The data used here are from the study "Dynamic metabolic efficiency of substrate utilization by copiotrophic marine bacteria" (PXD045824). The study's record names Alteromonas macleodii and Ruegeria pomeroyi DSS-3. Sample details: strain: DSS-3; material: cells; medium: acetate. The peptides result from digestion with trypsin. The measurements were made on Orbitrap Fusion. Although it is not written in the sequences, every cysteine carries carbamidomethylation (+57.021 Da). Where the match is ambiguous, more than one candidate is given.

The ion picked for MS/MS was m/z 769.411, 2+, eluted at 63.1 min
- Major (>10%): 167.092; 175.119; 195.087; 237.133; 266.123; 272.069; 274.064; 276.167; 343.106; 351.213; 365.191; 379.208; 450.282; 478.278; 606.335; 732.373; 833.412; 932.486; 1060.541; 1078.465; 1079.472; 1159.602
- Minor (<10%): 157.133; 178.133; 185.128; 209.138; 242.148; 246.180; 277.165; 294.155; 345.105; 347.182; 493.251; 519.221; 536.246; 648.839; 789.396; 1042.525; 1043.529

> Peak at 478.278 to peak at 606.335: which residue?
The gap comes to 128.057. The residue that fits is glutamine (Q), residue mass 128.059.

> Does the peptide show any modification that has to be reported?
Negative.

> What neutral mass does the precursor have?
Using (m/z − 1.00728) × 2, the mass is 1536.807 Da.

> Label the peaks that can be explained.
y1 +R 175.119
y2 +T 276.167
y4 +ME 536.246
y6 +PV 732.373
y7 +T 833.412
y8 +V 932.486
y9 +Q 1060.541
y10 +V 1159.602
y11++ +H 648.839
b2 +IA 185.128
b3 +G 242.148
b4 +H 379.208
b5 +V 478.278
b6 +Q 606.335
y4-NH3 519.221
y9-H2O 1042.525
y9-NH3 1043.529
a2 157.133
a4 351.213
a5 450.282
int GH-CO 167.092
int GH 195.087
int HV-CO 209.138
int HV 237.133
int AGH 266.123
int GHV 294.155
int HVQ 365.191

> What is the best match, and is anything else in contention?
IAGHVQVTPVMETR (99%)

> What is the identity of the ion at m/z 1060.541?
The ion y9 accounts for m/z 1060.541: the last 9 residues (QVTPVMETR), charge 1+.